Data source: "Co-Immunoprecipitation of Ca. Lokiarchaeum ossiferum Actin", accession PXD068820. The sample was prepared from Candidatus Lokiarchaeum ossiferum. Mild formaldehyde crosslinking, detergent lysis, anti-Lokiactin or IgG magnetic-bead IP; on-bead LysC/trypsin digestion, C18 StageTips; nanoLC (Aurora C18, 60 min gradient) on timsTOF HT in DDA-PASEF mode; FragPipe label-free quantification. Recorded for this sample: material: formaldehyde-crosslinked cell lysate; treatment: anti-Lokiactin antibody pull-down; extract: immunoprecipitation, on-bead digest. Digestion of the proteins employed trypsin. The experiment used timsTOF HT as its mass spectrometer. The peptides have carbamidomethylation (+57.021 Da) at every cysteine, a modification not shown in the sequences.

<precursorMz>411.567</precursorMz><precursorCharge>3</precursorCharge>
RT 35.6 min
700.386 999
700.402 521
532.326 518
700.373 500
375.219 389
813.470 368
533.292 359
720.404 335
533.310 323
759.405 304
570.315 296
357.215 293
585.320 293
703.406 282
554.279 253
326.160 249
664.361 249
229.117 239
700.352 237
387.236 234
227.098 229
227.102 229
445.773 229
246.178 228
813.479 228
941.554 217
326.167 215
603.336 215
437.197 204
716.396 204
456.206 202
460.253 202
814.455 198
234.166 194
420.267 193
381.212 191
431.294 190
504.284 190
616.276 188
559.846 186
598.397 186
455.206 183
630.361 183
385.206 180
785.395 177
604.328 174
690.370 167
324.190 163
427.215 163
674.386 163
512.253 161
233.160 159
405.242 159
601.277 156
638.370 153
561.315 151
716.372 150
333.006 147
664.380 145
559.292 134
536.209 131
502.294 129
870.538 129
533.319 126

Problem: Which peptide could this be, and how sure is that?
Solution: GAYKLPEVEVK, probability 99%

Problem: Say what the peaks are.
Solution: {"246.178": "y2", "357.215": "y3-H2O", "375.219": "y3", "533.310": "b5", "554.279": "int. PEVEV", "585.320": "y5-H2O", "603.336": "y5", "630.361": "b6", "700.386": "y6", "759.405": "b7", "813.470": "y7", "941.554": "y8"}

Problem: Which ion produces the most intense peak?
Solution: m/z 700.386: y6, the last 6 residues (PEVEVK), charge 1+.